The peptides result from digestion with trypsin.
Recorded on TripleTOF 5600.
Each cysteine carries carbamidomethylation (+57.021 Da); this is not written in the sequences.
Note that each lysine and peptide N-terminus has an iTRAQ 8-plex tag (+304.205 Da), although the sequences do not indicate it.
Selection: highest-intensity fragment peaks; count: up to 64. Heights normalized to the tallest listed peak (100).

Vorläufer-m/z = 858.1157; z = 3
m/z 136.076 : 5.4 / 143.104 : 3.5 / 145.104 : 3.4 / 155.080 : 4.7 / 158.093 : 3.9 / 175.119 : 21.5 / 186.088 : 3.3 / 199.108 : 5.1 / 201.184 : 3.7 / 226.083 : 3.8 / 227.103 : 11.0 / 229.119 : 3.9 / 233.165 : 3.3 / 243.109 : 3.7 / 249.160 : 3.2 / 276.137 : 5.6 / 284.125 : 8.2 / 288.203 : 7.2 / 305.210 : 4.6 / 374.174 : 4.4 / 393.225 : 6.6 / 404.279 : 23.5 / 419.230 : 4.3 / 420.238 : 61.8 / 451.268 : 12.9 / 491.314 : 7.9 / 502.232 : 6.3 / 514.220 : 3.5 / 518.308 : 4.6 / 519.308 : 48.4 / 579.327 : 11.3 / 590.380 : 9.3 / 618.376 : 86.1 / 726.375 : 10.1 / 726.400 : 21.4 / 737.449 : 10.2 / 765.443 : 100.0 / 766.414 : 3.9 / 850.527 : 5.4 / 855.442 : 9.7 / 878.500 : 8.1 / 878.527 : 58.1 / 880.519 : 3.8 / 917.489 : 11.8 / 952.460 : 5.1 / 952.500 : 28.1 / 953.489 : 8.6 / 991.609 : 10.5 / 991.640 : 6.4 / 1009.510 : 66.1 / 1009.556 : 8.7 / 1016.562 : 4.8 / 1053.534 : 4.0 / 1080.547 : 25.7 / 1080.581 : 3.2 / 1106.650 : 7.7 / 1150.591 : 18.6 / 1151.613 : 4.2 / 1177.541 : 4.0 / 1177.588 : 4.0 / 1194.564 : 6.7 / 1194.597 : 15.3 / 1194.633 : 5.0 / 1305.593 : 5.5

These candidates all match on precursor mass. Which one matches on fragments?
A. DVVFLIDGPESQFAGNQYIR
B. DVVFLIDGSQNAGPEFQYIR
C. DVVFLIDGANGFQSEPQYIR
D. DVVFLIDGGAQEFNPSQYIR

B
b and y ions that find a matching peak: 11 for A, 17 for B, 11 for C and 11 for D.

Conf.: very high
Assignments:
mz,ion
136.076,Y immonium
155.080,int(GP)
158.093,y1-NH3
175.119,y1
186.088,int(NA)
199.108,int(PE-CO)
227.103,int(PE)
229.119,int(ID)
243.109,int(QN)
284.125,int(GPE)
288.203,y2
305.210,intact tag
374.174,int(PEF)
420.238,b1
451.268,y3
491.314,a2
502.232,int(PEFQ)
519.308,b2
579.327,y4
590.380,a3
618.376,b3
726.400,y5
737.449,a4
765.443,b4
855.442,y6
878.527,b5
952.500,y7
991.609,b6
1009.510,y8
1080.547,y9
1106.650,b7
1177.541,y10-NH3
1194.597,y10